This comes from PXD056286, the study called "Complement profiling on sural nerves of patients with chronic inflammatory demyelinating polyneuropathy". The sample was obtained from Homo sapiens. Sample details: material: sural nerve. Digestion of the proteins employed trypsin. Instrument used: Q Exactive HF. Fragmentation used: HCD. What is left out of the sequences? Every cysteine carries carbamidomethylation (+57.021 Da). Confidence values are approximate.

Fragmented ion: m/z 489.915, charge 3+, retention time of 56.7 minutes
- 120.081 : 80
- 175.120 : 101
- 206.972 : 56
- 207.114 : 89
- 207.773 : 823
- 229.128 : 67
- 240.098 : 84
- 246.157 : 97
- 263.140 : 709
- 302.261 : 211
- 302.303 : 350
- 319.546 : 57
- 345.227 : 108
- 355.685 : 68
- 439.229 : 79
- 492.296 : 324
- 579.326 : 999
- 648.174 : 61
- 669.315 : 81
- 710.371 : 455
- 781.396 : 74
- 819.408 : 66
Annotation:
y1+ +R 175.120
y2+ +A 246.157
y3+ +V 345.227
y4+ +F 492.296
y5+ +S 579.326
y6+ +M 710.371
y6++ 355.685
y7+ +A 781.396
b2-NH3+ 240.098
b4-H2O+ 439.229
b6-H2O+ 669.315
a2+ 229.128
Imm-F 120.081
Peptide call: QQSLETAMSFVAR
Confidence in the match: high, 99%
Modified residues: none
Molecular formula: C62H102N18O21S
Calculated mass: 1466.7188 Da
Share of listed intensity explained: 52%
Cleavages seen: 7 of 12
From protein: Collagen alpha-3(VI) chain (COL6A3, P12111)
Location: 2484-2496
Taxon: Homo sapiens
Precursor neutral mass: 1466.723 Da
Residues whose order the peaks leave open: Q1-T6